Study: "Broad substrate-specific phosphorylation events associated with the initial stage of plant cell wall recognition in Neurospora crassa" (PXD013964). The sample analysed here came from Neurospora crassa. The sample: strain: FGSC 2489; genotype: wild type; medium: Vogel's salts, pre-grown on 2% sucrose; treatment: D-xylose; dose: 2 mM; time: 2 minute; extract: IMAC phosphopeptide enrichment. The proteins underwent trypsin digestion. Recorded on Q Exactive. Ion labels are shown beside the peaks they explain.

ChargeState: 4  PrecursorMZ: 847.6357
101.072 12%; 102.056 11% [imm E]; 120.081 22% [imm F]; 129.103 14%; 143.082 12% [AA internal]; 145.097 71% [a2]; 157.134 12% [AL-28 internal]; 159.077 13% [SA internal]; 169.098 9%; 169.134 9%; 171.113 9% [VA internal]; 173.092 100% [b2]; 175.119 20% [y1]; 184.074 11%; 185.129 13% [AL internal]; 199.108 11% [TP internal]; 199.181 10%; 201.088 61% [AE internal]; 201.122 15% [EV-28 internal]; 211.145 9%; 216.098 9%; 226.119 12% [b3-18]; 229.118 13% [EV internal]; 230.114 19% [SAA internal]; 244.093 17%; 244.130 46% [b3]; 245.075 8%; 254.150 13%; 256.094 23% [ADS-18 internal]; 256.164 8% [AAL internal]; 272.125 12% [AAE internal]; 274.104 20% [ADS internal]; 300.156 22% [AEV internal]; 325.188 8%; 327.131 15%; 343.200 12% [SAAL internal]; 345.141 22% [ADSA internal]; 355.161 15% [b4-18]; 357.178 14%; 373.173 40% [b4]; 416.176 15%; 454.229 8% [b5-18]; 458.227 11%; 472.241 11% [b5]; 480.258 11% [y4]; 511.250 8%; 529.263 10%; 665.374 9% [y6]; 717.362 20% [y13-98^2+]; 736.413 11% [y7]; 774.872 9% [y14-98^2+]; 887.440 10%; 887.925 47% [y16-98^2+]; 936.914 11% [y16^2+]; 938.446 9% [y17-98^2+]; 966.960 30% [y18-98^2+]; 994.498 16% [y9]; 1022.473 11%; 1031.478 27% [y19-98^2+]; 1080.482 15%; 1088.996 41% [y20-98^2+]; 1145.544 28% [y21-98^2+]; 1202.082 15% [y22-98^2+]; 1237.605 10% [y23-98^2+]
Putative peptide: TAAEVADSAALLDEGTPEDRVS[Phospho]DEEAGKTGFR
Posterior probability: 99%
Modifications: phosphorylation on S22; Elemental formula: C137H220N39O59P; Monoisotopic mass: 3386.5151 Da; Precursor mass error: -0.4 ppm; Share of listed intensity explained: 80%; Bond coverage: 10 of 31; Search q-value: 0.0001; Observed mass: 3386.514 Da; Stretches of unproven order: T1-A2, A6-T16, P17-D23, G27-K28, T29-F31